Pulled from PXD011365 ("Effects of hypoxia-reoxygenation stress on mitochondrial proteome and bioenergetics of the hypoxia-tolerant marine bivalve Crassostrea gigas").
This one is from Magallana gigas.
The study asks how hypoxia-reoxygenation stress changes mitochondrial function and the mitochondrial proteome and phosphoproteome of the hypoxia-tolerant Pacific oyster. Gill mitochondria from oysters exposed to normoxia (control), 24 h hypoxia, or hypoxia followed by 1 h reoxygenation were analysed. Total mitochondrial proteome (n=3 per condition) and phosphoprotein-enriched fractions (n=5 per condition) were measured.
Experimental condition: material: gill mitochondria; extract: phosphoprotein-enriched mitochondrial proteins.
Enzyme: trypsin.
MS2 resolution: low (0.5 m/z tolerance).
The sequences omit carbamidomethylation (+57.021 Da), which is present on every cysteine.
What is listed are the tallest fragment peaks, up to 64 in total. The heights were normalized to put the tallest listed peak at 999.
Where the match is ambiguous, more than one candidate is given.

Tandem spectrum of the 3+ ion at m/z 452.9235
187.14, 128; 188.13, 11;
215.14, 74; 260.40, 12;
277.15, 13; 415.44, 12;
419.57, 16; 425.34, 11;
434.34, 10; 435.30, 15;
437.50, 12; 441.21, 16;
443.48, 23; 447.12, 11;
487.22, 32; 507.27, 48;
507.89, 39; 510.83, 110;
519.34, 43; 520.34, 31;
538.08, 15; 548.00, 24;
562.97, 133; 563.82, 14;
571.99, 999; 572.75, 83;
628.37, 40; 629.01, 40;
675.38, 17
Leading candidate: TLEIAFYPFKK
Match confidence: very high, 99%
Other contenders: n/a
Modifications: none; Calculated mass: 1355.7489 Da; Mass error: -0.2 ppm; Intensity explained: 72%; Bonds covered: 4 of 10; From protein: EF-hand domain-containing protein (A0A8W8HVX8); Species: Magallana gigas; Observed mass: 1355.749 Da
Ions assigned:
187.14, 128 <a2>; 188.13, 11 <?>;
215.14, 74 <b2>; 260.40, 12 <?>;
277.15, 13 <?>; 415.44, 12 <?>;
419.57, 16 <?>; 425.34, 11 <?>;
434.34, 10 <?>; 435.30, 15 <?>;
437.50, 12 <?>; 441.21, 16 <?>;
443.48, 23 <?>; 447.12, 11 <?>;
487.22, 32 <?>; 507.27, 48 <y8 2+>;
507.89, 39 <?>; 510.83, 110 <?>;
519.34, 43 <y4>; 520.34, 31 <?>;
538.08, 15 <?>; 548.00, 24 <?>;
562.97, 133 <y9-H2O 2+>; 563.82, 14 <?>;
571.99, 999 <y9 2+>; 572.75, 83 <?>;
628.37, 40 <y10 2+>; 629.01, 40 <?>;
675.38, 17 <?>